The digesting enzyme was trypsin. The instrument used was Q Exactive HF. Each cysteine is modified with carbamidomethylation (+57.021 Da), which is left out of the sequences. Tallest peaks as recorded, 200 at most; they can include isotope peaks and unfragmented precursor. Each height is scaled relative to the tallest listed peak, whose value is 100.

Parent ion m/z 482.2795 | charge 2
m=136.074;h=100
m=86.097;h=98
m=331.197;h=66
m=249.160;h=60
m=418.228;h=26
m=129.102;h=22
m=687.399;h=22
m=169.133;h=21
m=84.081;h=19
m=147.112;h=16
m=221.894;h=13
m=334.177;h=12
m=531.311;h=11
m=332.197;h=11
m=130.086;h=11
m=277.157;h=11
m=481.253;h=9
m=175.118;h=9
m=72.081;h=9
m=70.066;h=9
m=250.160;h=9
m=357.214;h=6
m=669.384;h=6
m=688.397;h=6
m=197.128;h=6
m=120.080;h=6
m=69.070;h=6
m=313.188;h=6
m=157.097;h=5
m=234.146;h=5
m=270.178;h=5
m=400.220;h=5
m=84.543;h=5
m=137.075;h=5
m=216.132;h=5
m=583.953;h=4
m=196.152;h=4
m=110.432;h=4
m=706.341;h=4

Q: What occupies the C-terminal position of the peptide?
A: Lysine [K].

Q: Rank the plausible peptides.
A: IYGVLSPSK
Certainty: very strong

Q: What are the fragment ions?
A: 70.066: P immonium, 72.081: V immonium, 84.081: K-NH3 immonium, 86.097: L/I immonium, 129.102: y1-H2O+, 130.086: y1-NH3+, 136.074: Y immonium, 147.112: y1+, 157.097: int(GV), 216.132: y2-H2O+, 234.146: y2+, 249.160: a2+, 277.157: b2+, 313.188: y3-H2O+, 331.197: y3+, 332.197: y3+ 13C, 334.177: b3+, 357.214: int(GVLS), 400.220: y4-H2O+, 418.228: y4+, 531.311: y5+, 669.384: y7-H2O+, 687.399: y7+, 688.397: y7+ 13C

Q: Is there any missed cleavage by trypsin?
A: No missed sites.

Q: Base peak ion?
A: The peak at m/z 136.074 is Y immonium: the immonium ion of tyrosine.

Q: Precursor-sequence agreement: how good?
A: The theoretical m/z is 482.2791, which gives an error of +0.8 ppm.